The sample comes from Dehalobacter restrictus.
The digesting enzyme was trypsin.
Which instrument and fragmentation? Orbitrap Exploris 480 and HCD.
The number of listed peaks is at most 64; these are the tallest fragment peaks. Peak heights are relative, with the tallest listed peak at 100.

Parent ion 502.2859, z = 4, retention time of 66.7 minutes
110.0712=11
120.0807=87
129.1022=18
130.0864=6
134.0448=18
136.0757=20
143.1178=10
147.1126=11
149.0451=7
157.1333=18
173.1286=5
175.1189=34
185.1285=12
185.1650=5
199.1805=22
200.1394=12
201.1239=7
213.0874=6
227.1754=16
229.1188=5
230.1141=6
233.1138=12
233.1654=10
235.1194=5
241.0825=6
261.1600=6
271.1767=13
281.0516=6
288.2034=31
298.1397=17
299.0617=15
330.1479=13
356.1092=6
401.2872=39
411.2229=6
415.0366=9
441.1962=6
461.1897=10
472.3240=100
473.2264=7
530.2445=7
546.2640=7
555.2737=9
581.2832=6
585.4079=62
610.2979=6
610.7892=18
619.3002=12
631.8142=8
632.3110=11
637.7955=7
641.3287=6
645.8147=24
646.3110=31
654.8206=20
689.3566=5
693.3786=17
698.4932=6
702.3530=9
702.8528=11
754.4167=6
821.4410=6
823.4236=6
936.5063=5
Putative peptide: QEDLNKPHFQALLAIIR (0.99)
PTMs: none | Elemental formula: C91H148N26O25 | Theoretical neutral mass: 2005.1109 Da | Matched intensity: 67% | Backbone bonds with an ion: 8 of 16 | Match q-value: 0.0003 | Protein's organism: Dehalobacter restrictus
Peak assignments: y_4 at 472.3240 | imm(F) at 120.0807 | y_5 at 585.4079 | y_3 at 401.2872 | y_1 at 175.1189 | b_11-17^2 at 646.3110 | y_2 at 288.2034 | b_11-18^2 at 645.8147 | int(LL-28) at 199.1805 | b_11^2 at 654.8206 | int(AL-28) at 157.1333 | b_10-17^2 at 610.7892 | int(LL) at 227.1754 | y_2-17 at 271.1767 | int(AL) at 185.1285 | b_10^2 at 619.3002 | imm(H) at 110.0712 | b_12-17^2 at 702.8528 | b_9^2 at 555.2737 | b_12-18^2 at 702.3530 | b_9-18^2 at 546.2640 | int(DL-28) at 201.1239 | b_8-17^2 at 473.2264 | b_2-17 at 241.0825 | a_2 at 230.1141 | b_10-18^2 at 610.2979 | b_3-17 at 356.1092 | int(PHFQA) at 581.2832 | y_6 at 698.4932 | int(PH) at 235.1194 | int(DL) at 229.1188